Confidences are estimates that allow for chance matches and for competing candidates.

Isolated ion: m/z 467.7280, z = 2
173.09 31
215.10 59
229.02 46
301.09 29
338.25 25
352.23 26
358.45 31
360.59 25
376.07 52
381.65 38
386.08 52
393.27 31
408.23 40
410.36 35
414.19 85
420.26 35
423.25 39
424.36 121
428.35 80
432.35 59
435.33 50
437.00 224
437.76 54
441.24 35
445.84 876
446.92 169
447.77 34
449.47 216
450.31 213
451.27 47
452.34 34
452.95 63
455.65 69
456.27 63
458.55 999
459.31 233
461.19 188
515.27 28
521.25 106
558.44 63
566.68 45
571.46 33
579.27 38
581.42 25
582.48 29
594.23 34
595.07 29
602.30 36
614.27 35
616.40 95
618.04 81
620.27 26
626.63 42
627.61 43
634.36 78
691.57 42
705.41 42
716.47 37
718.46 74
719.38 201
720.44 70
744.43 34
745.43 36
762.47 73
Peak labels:
458.55	p-H2O++
521.25	y(5)
616.40	y(6)-H2O or a(5)
414.19	b(3)
634.36	y(6)
762.47	y(7)
420.26	y(4)
744.43	y(7)-H2O
173.09	b(1)
301.09	b(2)
515.27	b(4)
Suggested sequence: [Carbamyl]-EQLTESGK
Conf.: highly likely
Chemical formula: C37H63N11O17 | Calculated monoisotopic mass: 933.4403 Da | Precursor mass error: +1.2 ppm | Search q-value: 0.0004 | Precursor neutral mass: 933.441 Da | Order taken from the database: E5-K8

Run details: Source organism: Bacillus subtilis subsp. subtilis str. 168. Sample conditions: strain: 168 trp+; material: cells; extract: Lys-C digest; method: LTQ Orbitrap Elite, CID. Fragmented using CID. Low-resolution MS/MS; allow 0.5 m/z on fragment masses.